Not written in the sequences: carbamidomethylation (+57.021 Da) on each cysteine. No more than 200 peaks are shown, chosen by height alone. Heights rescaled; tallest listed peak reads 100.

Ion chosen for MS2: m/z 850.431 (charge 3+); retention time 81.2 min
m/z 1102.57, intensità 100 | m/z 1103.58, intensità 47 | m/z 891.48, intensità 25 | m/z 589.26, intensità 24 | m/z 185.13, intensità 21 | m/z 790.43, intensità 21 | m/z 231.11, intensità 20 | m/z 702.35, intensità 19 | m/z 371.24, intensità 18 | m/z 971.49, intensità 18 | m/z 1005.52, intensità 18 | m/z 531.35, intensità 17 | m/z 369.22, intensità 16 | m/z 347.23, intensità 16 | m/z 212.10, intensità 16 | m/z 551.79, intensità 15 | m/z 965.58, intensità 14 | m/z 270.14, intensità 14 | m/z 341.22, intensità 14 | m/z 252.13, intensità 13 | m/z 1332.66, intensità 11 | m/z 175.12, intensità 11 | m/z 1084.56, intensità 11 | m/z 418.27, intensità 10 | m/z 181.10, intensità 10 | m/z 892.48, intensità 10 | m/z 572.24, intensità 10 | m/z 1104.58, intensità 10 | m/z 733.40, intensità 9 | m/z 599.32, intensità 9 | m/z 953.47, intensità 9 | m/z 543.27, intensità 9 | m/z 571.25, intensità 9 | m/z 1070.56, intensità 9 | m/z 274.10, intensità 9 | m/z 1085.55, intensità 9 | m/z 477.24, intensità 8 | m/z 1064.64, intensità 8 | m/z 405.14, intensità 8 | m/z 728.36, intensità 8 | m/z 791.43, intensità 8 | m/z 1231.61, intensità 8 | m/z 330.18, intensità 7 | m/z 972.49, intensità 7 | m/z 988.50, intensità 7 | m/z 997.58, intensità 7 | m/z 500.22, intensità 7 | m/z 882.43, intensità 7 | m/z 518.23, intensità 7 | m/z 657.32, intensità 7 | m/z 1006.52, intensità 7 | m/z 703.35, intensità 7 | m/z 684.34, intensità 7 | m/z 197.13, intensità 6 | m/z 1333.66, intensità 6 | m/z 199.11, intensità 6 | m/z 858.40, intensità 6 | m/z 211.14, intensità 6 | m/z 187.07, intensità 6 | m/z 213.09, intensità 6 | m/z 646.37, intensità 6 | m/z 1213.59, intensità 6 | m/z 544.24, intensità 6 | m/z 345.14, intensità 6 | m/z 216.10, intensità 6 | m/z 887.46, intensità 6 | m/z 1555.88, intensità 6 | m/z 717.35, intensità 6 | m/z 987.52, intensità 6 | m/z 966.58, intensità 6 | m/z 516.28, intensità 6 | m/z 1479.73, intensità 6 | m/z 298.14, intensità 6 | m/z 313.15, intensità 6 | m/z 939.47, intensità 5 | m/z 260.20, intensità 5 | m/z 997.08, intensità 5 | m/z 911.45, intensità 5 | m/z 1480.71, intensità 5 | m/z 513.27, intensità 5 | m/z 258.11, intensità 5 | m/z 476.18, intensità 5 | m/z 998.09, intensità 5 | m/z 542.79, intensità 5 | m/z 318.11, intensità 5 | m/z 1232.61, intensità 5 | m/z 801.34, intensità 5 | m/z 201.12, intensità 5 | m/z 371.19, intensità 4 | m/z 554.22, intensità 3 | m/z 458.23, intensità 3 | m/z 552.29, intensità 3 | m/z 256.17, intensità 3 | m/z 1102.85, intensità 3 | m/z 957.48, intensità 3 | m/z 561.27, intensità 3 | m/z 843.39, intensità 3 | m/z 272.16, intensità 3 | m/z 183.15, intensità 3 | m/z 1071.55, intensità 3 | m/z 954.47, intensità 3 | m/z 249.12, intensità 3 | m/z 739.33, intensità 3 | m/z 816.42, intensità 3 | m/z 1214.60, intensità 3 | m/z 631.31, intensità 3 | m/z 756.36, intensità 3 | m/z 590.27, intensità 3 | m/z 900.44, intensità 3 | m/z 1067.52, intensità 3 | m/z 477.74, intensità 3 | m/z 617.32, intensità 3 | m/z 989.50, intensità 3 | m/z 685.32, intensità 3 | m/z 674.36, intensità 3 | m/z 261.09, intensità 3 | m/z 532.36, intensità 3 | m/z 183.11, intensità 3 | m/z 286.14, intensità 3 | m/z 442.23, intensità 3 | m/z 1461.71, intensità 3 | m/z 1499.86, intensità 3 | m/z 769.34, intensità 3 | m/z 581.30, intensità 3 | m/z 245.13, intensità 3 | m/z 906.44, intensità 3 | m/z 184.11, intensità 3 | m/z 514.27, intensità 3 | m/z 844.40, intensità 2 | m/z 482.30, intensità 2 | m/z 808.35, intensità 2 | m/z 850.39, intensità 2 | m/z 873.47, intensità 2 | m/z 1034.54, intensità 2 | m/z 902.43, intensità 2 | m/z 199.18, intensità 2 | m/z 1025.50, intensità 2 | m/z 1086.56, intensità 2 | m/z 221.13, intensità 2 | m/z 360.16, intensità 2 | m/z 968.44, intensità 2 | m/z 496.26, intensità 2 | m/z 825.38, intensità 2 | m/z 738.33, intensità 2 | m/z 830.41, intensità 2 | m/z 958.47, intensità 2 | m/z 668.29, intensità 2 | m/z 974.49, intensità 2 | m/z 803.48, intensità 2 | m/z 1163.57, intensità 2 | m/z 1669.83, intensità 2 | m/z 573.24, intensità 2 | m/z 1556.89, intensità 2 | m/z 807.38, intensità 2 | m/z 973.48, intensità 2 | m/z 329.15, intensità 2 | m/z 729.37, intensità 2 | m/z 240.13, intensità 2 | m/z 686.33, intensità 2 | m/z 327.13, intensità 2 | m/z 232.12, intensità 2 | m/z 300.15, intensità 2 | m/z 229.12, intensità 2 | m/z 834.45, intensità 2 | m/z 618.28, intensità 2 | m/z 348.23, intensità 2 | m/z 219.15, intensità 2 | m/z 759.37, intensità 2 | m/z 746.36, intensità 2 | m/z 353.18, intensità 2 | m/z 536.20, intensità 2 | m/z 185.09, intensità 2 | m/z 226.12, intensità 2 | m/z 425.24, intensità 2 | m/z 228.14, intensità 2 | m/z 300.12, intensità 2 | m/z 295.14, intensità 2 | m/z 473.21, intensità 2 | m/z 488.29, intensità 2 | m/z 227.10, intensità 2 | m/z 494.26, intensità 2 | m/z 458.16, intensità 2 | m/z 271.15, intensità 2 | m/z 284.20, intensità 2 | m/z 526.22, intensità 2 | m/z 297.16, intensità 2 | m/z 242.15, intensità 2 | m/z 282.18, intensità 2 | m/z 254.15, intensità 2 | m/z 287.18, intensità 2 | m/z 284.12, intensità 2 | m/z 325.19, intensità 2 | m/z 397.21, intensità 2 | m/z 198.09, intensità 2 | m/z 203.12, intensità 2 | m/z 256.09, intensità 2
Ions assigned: {"1102.57": "y11", "1103.58": "y11 M+1", "891.48": "y9", "589.26": "b6", "185.13": "b2", "790.43": "y8", "231.11": "int FT-H2O", "702.35": "b7", "971.49": "b10", "1005.52": "y10", "531.35": "y5", "369.22": "int PTAV", "347.23": "y3", "212.10": "int PN", "551.79": "y11²⁺", "270.14": "int PTA", "252.13": "int PTA-H2O", "1332.66": "y13", "1084.56": "y11-H2O", "418.27": "y4", "181.10": "int PT-H2O", "892.48": "y9 M+1", "1104.58": "y11 M+2", "733.40": "y7", "953.47": "b10-H2O", "543.27": "y11-NH3²⁺", "571.25": "b6-H2O", "1070.56": "b11", "274.10": "int SGE", "405.14": "int SGEM", "791.43": "y8 M+1", "1231.61": "y12", "972.49": "b10 M+1", "988.50": "y10-NH3", "882.43": "b9-H2O", "1006.52": "y10 M+1", "703.35": "b7 M+1", "684.34": "b7-H2O", "1333.66": "y13 M+1", "199.11": "int PT", "211.14": "int LP", "187.07": "int GE", "646.37": "y6", "1213.59": "y12-H2O", "345.14": "int ASGE", "216.10": "int NT", "987.52": "y10-H2O", "516.28": "int PTAVF", "1479.73": "y14", "313.15": "int PNT", "260.20": "y2", "542.79": "y11-H2O²⁺", "318.11": "int GEM", "1232.61": "y12 M+1", "201.12": "y4-NH3²⁺", "458.23": "b5", "552.29": "y11²⁺ M+1", "561.27": "a6", "272.16": "b3", "183.15": "int LP-CO", "954.47": "b10-H2O M+1", "249.12": "int FT", "816.42": "y16-H2O²⁺", "1214.60": "y12-H2O M+1", "590.27": "b6 M+1", "900.44": "b9", "989.50": "y10-NH3 M+1", "674.36": "a7", "261.09": "int EM", "532.36": "y5 M+1", "1461.71": "y14-H2O", "245.13": "int ML", "184.11": "int PN-CO", "873.47": "y9-H2O", "221.13": "int FT-CO", "232.12": "int FT-H2O M+1", "300.15": "int DLA", "229.12": "int DL", "348.23": "y3 M+1", "295.14": "int PNT-H2O", "227.10": "int EP", "494.26": "y10-H2O²⁺", "271.15": "int PTA M+1", "254.15": "b3-H2O", "198.09": "int NT-H2O", "256.09": "int SGE-H2O"}
Proposed sequence: IASGEMLPTAVFTEPNTGSDLASLK (99%)
PTMs: none | Chemical formula: C111H181N27O39S | Calculated mass: 2548.2731 Da | Share of listed intensity explained: 65% | Cleavages seen: 20 of 24 | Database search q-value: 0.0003 | Stretches of unproven order: I1-A2, G4-E5, P8-T9, L24-K25

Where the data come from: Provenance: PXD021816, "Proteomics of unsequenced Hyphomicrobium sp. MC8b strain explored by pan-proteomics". organism=Hyphomicrobium sp. MC8b. Differential label-free shotgun proteomics of the unsequenced dichloromethane-degrading bacterium Hyphomicrobium sp. MC8b grown with dichloromethane or methanol as sole carbon source (five biological replicates each in the study), searched against a pan-proteome database of 13 Hyphomicrobium genomes. The aim was to identify proteins needed for dichloromethane degradation, notably the DcmA dehalogenase. For digestion, trypsin was used. The instrument used was Q Exactive HF.